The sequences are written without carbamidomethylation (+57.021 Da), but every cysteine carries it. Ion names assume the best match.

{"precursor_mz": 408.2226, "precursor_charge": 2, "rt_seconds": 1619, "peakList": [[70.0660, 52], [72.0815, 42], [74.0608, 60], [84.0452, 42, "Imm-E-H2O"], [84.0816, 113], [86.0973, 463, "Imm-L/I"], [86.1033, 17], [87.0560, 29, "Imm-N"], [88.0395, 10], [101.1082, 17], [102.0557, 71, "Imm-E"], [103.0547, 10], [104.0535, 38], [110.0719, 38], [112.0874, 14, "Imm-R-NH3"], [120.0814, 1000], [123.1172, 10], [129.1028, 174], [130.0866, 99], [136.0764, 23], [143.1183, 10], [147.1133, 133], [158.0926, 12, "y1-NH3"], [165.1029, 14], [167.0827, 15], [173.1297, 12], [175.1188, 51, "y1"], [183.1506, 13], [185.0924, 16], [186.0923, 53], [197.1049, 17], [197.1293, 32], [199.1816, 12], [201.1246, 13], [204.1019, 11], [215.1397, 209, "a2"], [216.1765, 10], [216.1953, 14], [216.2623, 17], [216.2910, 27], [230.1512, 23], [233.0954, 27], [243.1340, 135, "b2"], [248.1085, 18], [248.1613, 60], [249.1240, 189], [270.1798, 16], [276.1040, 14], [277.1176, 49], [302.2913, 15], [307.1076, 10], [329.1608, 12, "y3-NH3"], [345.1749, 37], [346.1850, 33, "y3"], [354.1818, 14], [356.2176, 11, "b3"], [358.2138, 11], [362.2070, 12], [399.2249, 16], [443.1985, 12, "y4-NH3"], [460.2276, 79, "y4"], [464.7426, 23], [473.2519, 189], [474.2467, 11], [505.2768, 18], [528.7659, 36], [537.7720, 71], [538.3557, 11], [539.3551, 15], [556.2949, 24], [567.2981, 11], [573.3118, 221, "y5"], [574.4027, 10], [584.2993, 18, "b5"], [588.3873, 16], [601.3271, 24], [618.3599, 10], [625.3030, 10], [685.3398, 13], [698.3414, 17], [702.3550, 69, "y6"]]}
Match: IELNNGR
Estimated confidence: 0.99
Mods: none; Mass error: +1.1 ppm; Explained intensity: 32%; Bond coverage: 6 of 6; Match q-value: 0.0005; Specificity: one end was not made by the enzyme; Order not shown by the fragments: none

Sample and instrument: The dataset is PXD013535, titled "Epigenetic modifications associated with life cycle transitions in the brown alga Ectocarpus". In terms of species, the sample is from Ectocarpus siliculosus. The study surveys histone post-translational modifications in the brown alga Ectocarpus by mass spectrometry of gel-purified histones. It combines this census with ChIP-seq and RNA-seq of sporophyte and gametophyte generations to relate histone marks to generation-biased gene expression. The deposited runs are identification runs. Experimental condition: strain: Ec32; material: histones from isolated nuclei; extract: acid-extracted histones, SDS-PAGE gel band, protease digest. Proteins were proteolysed with trypsin. Acquired on Q Exactive HF-X with HCD.